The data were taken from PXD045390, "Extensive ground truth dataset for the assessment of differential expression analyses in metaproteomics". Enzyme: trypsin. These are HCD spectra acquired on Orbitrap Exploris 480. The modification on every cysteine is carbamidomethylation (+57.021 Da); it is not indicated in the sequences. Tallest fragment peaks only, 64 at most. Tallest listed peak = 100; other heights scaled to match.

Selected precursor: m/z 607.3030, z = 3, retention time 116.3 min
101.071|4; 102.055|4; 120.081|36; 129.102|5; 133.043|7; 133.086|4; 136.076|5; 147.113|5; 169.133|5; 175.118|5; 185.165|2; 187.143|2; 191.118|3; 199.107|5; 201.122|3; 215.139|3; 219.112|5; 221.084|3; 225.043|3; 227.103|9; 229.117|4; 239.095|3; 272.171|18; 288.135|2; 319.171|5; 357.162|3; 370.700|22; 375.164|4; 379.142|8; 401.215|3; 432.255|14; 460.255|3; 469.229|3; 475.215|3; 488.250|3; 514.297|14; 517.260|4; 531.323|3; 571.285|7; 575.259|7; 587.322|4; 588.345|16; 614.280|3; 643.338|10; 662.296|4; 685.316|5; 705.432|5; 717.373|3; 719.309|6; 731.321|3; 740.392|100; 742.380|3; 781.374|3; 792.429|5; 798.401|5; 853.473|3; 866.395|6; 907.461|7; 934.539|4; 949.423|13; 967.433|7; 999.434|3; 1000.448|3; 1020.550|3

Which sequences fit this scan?
FACPVSGFTIPEIEPR (confidence 99%)

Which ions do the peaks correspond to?
740.392: y6, 120.081: Imm-F, 370.700: y6^2+, 272.171: y2, 514.297: y4, 949.423: b9-H2O, 643.338: y5, 227.103: int. PE, 379.142: b3, 967.433: b9, 133.043: Imm-C(cam), 575.259: b5, 719.309: b7, 219.112: b2, 175.118: y1, 199.107: int. PE-CO, 662.296: b6, 102.055: Imm-E, 469.229: int. PEIE, 853.473: y7, 191.118: a2, 401.215: y3, 215.139: int. TI, 488.250: int. PVSGF, 187.143: int. TI-CO

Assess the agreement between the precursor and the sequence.
Against the calculated m/z of 607.3064, the error is -5.6 ppm.

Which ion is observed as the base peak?
The signal at m/z 740.392 corresponds to y6, namely the last 6 residues (PEIEPR), charge 1+.